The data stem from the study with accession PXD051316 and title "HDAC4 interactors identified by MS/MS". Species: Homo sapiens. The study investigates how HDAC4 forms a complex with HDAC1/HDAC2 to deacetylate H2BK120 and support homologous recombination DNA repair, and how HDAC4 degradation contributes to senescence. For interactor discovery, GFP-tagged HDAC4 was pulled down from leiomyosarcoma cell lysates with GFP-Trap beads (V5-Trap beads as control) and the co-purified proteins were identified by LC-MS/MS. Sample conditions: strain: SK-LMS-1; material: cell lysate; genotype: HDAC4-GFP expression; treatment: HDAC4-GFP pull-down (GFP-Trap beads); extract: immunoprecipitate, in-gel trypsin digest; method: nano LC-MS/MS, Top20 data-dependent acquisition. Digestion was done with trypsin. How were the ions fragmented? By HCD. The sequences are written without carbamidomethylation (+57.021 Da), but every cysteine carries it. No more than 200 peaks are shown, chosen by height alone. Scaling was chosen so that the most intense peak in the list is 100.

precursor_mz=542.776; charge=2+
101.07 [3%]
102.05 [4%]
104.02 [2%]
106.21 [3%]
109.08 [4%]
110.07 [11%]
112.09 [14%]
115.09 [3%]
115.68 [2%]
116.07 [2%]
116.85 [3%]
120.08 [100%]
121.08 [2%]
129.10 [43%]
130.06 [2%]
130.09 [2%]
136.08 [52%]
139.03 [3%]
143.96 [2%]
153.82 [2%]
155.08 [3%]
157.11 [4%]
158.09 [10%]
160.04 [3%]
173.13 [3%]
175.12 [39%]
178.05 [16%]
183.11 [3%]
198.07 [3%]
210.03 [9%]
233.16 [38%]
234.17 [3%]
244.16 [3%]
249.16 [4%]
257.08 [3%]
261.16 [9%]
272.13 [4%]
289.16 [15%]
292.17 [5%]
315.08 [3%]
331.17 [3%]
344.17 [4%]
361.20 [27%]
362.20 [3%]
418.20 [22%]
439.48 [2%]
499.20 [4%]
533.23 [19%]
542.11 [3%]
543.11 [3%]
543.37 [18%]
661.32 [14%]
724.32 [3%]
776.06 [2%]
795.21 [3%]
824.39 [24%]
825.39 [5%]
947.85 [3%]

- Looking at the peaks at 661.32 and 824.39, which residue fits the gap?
  The difference is 163.07, which corresponds to tyrosine (Y), residue mass 163.06.

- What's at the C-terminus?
  The residue is arginine (R).

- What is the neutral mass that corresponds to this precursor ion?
  1083.537 Da, where the mass equals 2 times (m/z − 1.00728).

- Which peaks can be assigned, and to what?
  120.08 = Imm-F | 136.08 = Imm-Y | 175.12 = y1 | 233.16 = a2 | 824.39 = y6 | 418.20 = y3 | 533.23 = y4 | 289.16 = y2 | 112.09 = Imm-R-NH3 | 661.32 = y5 | 158.09 = y1-NH3 | 261.16 = b2 | 292.17 = int YK | 825.39 = y6 isotope | 272.13 = y2-NH3 | 157.11 = y1-H2O | 102.05 = Imm-E | 331.17 = y5++ | 234.17 = a2 isotope | 121.08 = Imm-F isotope

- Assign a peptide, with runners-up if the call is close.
  FLYKDENR (prob. 99%)

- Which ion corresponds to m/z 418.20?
  What appears at m/z 418.20 is y3, namely the last 3 residues (ENR), charge 1+.

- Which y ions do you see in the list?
  y1, y2, y3, y4, y5 and y6.